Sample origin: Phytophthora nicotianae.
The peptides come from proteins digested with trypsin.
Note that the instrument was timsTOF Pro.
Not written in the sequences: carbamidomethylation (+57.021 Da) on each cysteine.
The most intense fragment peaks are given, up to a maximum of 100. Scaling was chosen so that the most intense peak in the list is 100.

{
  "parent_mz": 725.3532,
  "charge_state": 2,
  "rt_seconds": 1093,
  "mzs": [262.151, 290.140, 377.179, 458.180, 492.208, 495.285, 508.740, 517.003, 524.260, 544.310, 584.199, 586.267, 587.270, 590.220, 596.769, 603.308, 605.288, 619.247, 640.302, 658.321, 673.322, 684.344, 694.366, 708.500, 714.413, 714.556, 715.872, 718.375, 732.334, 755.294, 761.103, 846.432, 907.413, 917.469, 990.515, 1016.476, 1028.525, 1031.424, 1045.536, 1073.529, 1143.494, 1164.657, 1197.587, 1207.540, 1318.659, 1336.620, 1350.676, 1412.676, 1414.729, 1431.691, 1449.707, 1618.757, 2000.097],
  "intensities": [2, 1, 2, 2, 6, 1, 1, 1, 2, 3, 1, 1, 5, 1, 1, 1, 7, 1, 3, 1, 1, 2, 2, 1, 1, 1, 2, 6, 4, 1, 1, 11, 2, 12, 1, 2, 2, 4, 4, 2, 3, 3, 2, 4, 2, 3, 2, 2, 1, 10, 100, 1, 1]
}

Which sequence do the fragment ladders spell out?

The neutral mass is 1448.692 Da for the 2+ precursor at m/z 725.3532.

y fragments, read from the C-terminus, starting with one water and one proton (19.018):
y2 262.151: +243.133 = a gap that could be D + K, or R + S
y3 377.179: +115.028 = D
y4 492.208: +115.029 = D
y5 605.288: +113.080 = L/I
y6 718.375: +113.087 = L/I
y7 846.432: +128.057 = Q
y8 917.469: +71.037 = A
y9 1045.536: +128.067 = Q
y 1336.620: +291.084 = a gap that could be C(+57.02) + M
Gap from the last y ion to MH+: 113.08 = L/I

Take a proton (1.007) as the start and read the b series from the N-terminus:
b 732.334: +731.327 = a stretch of undetermined residues
b 1073.529: +341.195 = a stretch of undetermined residues
Gap between the last b ion and the whole peptide (MH+, less water): 358.16 = a stretch of undetermined residues

These steps get as far as L{291.084}QAQLLDD{243.133}, leaving the gaps open. Leu and Ile weigh the same, so both are written L.

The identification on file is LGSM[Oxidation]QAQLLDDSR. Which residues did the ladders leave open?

Gap 291.084 -> GSM[Oxidation] (291.089)
Gap 243.133 -> SR (243.133)
Peptide mass: 1448.693 Da (calculated).

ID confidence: very high
Peak annotations:
y2	262.151
y3	377.179
y4	492.208
b6-18	586.267
y5	605.288
y11^2	640.302
y6	718.375
b7	732.334
y7	846.432
y8	917.469
y9	1045.536
b10	1073.529
y12	1336.620
precursor	1449.707